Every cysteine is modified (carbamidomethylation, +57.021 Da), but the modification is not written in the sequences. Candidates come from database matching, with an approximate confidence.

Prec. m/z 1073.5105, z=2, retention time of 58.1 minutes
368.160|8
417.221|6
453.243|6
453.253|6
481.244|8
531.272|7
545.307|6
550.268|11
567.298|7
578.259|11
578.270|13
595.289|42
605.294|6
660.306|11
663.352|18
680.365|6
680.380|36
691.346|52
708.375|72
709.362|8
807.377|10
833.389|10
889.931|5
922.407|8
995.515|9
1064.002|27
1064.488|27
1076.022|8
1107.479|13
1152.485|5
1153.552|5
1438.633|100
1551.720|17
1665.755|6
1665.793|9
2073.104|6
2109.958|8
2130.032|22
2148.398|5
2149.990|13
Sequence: YGFINLPSFNADFENANGR
Confidence in the match: 0.99
Modified residues: none | Molecular formula: C97H136N26O30 | Calculated mass: 2144.9916 Da | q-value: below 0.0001 | Order taken from the database: Y1-F3, P7-F9, A16-R19
Peak assignments:
368.160|8 b3
417.221|6 y4
453.243|6 n/a
453.253|6 a4
481.244|8 b4
531.272|7 y5
545.307|6 n/a
550.268|11 n/a
567.298|7 n/a
578.259|11 b5-NH3
578.270|13 n/a
595.289|42 b5
605.294|6 n/a
660.306|11 y6
663.352|18 n/a
680.365|6 n/a
680.380|36 a6
691.346|52 b6-NH3
708.375|72 b6
709.362|8 n/a
807.377|10 y7
833.389|10 y15^2+
889.931|5 y16^2+
922.407|8 y8
995.515|9 n/a
1064.002|27 n/a
1064.488|27 p-H2O^2+
1076.022|8 n/a
1107.479|13 y10
1152.485|5 n/a
1153.552|5 b10
1438.633|100 y13
1551.720|17 y14
1665.755|6 y15
1665.793|9 n/a
2073.104|6 n/a
2109.958|8 n/a
2130.032|22 n/a
2148.398|5 n/a
2149.990|13 n/a

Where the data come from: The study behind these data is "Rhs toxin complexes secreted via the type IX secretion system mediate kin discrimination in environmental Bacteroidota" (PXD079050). The sample derives from Chryseobacterium nematophagum. The protease here was trypsin. Instrument used: timsTOF HT.